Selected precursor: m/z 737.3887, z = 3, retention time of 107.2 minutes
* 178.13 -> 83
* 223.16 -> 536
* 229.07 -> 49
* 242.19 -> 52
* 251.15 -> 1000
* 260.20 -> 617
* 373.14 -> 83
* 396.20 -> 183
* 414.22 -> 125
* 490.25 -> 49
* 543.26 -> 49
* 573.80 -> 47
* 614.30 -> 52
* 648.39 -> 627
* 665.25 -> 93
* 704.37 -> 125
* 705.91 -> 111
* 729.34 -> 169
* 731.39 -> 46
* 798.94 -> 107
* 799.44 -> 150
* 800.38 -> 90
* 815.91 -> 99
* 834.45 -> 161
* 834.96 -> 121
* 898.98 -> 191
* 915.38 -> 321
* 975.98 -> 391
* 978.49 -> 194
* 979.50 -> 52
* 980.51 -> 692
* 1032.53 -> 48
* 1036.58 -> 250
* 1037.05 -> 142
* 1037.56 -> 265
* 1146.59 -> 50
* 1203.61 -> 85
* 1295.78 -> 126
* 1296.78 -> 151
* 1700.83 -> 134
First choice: HLYEAGEDPVLSRPATVDLK
Posterior probability: 90%
Could also be: n/a
Modifications: none | Formula: C98H156N26O32 | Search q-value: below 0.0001 | Protein: Epididymis-specific alpha-mannosidase (Man2b2, O54782) | Position in protein: 929-948 | Species: Mus musculus | Order taken from the database: G6-E7, P9-D18
Peak labels:
223.16 a2
242.19 y2-H2O
251.15 b2
260.20 y2
373.14 int(AGED)
396.20 b3-H2O
414.22 b3
543.26 b4
614.30 b5
648.39 y12 2+
705.91 y13 2+
731.39 precursor-H2O 3+
798.94 y15 2+
799.44 y15 2+ iso1
834.45 y16 2+
898.98 y17 2+
915.38 b8
975.98 b18 2+
980.51 y18 2+
1032.53 b19 2+
1037.05 y19 2+
1037.56 y19 2+ iso1
1295.78 y12
1296.78 y12 iso1

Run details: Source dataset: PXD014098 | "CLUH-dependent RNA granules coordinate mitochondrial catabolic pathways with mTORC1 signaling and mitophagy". The biological source of the sample is Mus musculus. Experimental condition: material: primary hepatocytes; genotype: liver-specific Cluh knockout. Digested with trypsin. The peptide ions were fragmented by HCD; the mass spectrometer was Q Exactive.